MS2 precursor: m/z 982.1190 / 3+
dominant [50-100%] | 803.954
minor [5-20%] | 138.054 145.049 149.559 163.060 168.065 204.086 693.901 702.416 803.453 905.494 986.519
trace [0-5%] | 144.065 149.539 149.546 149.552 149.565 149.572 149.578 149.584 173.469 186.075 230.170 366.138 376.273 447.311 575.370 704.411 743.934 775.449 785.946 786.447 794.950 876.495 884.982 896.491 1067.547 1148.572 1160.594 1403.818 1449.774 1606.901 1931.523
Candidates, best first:
  (tmt)-AN(HexNAc2Hex7)LTAEQAK(tmt), probability 90%
PTMs: a TMT 6/10/11-plex tag on the N-terminus, an N-glycan of composition HexNAc2Hex7 on N2 and a TMT 6/10/11-plex tag on K9; Formula: C113[13C]8H204N16[15N]2O64; Bonds covered: 6 of 8; Protein match: Beta-hexosaminidase (CTHT_0057690, G0SCL8); Location: 483-491; Organism: Chaetomium thermophilum
Ion assignments: HexNAc fragment 138.054 | HexNAc fragment 144.065 | HexNAc-2H2O 168.065 | HexNAc-H2O 186.075 | HexNAc 204.086 | tag ion 230.170 | HexHexNAc 366.138 | y1 376.273 | y2 447.311 | y3 575.370 | Y0^2 702.416 | y4 704.411 | y5 775.449 | Y1^2 803.954 | y6 876.495 | Y2^2 905.494 | Y3^2 986.519 | Y4^2 1067.547 | Y5^2 1148.572 | Y0 1403.818 | Y1 1606.901

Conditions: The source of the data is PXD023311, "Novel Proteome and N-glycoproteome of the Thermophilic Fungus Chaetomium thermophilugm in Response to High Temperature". The biological source of the sample is Thermochaetoides thermophila. Proteolytic enzyme: trypsin. Note that the data were acquired on Q Exactive Plus with HCD fragmentation.